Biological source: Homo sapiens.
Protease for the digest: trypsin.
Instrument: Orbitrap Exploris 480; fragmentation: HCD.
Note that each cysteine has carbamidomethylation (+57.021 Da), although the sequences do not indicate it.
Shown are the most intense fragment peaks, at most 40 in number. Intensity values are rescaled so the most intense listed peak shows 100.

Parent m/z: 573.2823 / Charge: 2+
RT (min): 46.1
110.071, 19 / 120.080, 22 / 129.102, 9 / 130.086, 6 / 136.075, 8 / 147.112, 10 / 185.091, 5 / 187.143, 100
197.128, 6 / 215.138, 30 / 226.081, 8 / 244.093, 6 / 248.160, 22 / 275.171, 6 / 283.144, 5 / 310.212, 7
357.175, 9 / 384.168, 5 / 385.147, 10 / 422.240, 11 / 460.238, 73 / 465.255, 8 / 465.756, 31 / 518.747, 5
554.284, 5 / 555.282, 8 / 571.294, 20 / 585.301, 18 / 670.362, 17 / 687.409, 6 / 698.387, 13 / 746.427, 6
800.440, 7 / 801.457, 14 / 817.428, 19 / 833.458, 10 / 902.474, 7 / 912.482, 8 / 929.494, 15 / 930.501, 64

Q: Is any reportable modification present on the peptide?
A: No, none.

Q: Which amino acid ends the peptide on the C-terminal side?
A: Lysine (K).

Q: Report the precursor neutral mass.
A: Computed: 1144.550 Da. Method: (m/z − 1.00728) × 2.

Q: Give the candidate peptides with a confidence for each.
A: {"ENGFIYFQK": 0.99}

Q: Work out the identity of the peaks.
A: imm(F) (120.080); y1-H2O (129.102); y1-NH3 (130.086); imm(Y) (136.075); y1 (147.112); b2-H2O (226.081); b2 (244.093); y2 (275.171); y3 (422.240); y4 (585.301); y5 (698.387); y7 (902.474)

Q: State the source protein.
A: BRO1 domain-containing protein BROX (BROX, Q5VW32), residues 326 to 334.

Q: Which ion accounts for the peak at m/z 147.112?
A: The signal at m/z 147.112 corresponds to y1, namely the last residue (K), charge 1+.

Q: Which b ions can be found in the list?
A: b2.

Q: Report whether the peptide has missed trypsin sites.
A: None present.